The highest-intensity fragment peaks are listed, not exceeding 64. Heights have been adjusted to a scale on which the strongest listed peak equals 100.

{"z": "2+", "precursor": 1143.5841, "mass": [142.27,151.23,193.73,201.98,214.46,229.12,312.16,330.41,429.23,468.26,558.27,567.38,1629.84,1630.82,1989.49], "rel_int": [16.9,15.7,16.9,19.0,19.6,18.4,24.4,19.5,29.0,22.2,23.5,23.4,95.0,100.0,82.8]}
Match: LDSLIDNAYTYGREGISTAVK, 0.60
Measured neutral mass: 2285.154 Da
Fragment assignments: 229.12 -> b_2, 429.23 -> b_4, 1629.84 -> y_15

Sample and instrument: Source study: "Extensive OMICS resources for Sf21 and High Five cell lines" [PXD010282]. Organisms in this study: Spodoptera frugiperda and Trichoplusia ni. Digested with trypsin. Charge deconvolution was applied to those fragments whose charge was readable.